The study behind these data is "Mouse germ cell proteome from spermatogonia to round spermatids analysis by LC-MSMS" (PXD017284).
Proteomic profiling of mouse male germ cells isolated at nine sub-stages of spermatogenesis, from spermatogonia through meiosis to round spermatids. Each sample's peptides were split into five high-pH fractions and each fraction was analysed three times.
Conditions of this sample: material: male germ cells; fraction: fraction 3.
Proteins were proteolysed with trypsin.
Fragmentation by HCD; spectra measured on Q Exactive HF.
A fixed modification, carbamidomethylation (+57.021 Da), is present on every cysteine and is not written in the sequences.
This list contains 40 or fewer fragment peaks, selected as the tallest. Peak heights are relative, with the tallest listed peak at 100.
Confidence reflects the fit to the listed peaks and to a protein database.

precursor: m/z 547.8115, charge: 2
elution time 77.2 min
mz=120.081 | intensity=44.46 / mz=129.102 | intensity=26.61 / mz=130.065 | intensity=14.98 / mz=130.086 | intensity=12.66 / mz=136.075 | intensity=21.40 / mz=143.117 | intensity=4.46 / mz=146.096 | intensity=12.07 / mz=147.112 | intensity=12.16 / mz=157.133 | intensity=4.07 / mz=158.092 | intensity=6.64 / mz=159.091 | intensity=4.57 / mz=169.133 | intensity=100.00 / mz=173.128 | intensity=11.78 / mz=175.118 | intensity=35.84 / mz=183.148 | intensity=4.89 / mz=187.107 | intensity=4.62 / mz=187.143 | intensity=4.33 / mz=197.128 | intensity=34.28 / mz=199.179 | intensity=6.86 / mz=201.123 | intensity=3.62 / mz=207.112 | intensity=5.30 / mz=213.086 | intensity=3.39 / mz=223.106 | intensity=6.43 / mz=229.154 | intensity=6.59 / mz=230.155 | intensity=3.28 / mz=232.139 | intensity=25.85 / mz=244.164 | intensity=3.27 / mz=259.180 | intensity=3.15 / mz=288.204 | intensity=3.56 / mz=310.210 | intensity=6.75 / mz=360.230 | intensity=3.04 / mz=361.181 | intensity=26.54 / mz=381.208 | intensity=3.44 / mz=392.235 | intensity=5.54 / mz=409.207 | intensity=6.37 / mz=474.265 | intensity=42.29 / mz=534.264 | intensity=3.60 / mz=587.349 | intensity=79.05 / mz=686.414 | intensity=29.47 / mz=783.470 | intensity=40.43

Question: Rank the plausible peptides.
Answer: [-17.0265]-QSIPVLLEGR (firm, 99%)

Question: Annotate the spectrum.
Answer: 158.092 -> y1-NH3 | 169.133 -> internal PV-CO | 173.128 -> internal SI-CO | 175.118 -> y1 | 197.128 -> internal PV | 201.123 -> internal SI | 232.139 -> y2 | 310.210 -> internal IPV | 361.181 -> y3 | 392.235 -> y7 2+ | 409.207 -> b4 | 474.265 -> y4 | 587.349 -> y5 | 686.414 -> y6 | 783.470 -> y7

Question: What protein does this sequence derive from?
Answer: ATP-dependent DNA helicase DDX31 (Ddx31, Q6NZQ2), residues 133 to 142.

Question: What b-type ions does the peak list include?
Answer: b4.